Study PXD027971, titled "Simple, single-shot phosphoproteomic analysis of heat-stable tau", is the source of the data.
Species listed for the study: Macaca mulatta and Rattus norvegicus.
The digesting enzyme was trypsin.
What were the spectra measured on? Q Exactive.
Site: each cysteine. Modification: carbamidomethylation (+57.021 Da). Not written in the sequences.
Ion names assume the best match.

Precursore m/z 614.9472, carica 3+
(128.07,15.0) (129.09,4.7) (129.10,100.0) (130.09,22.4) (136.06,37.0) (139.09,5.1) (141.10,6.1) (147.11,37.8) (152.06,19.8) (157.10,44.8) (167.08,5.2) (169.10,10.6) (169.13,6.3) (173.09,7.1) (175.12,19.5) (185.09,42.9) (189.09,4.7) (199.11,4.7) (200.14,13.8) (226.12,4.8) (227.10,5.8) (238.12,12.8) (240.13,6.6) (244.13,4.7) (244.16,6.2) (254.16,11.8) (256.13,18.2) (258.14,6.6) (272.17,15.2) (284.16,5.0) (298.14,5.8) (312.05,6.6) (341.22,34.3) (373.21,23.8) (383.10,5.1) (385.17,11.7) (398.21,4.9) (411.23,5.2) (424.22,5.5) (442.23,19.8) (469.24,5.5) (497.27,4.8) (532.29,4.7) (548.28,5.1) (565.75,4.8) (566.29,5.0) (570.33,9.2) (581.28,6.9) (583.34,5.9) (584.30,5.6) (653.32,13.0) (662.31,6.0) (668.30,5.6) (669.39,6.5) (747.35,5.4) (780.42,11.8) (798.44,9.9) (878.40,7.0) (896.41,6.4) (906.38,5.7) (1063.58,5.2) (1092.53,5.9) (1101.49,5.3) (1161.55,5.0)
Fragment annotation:
y1: 147.11
y3: 373.21
y5: 668.30
y7: 896.41
y9: 1092.53
y15(2+): 878.40
b2: 185.09
b3: 256.13
b4: 385.17
b6: 584.30
y1-H2O: 129.10
y1-NH3: 130.09
y2-H2O: 258.14
y4-H3PO4: 442.23
y5-H3PO4: 570.33
y6-H3PO4: 669.39
y7-H3PO4: 798.44
y10-H3PO4: 1161.55
y10-H3PO4(2+): 581.28
b2-H2O: 167.08
b3-H2O: 238.12
b6-H2O: 566.29
b7-H3PO4: 653.32
a2: 157.10
int PA-CO: 141.10
int PA: 169.10
int PE-CO: 199.11
int AK: 200.14
int PE: 227.10
int PAE: 298.14
int PAEAK: 497.27
Putative peptide: SPAEAKS[Phospho]PVEVKS[Phospho]PEK
Posterior probability: 0.99
Modified residues: phosphorylation on S7 and phosphorylation on S13; Chemical formula: C73H125N19O32P2; Organism: Rattus norvegicus; Measured neutral mass: 1841.820 Da; Residues whose order the peaks leave open: A5-K6, P8-V9, E10-V11, K12-S13, P14-E15